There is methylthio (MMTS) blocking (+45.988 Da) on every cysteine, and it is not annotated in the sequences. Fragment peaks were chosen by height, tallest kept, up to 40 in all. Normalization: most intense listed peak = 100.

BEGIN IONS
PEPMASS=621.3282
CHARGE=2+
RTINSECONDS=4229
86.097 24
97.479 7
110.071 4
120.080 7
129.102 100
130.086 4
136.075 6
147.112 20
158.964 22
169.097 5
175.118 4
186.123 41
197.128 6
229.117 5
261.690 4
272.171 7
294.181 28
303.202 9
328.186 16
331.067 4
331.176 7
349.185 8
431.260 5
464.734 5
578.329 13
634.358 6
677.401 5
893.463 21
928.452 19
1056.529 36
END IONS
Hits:
1. GKYSEVFQGVK, near certain, 99%
PTMs: none
Calculated mass: 1240.6452 Da
Precursor error: -2.7 ppm
Backbone bonds with an ion: 7 of 10
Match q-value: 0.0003
From protein: Casein kinase II subunit alpha (CKA1, P15790)
Location: 49-59
Precursor neutral mass: 1240.642 Da
Stretches of unproven order: G1-K2, S4-E5, G9-V10
Fragment assignments: 129.102 [y1-H2O], 186.123 [b2], 1056.529 [y9], 893.463 [y8], 147.112 [y1], 578.329 [y5], 303.202 [y3], 349.185 [b3], 331.176 [b3-H2O], 120.080 [imm. F], 136.075 [imm. Y], 229.117 [internal EV], 431.260 [y4], 677.401 [y6], 169.097 [b2-NH3], 130.086 [y1-NH3]

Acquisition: Derived from Saccharomyces cerevisiae. Recorded for this sample: material: whole cell lysate, affinity pulldown eluate; medium: YPD; time: mid-exponential phase. Protease: trypsin. Note that the instrument was Q Exactive.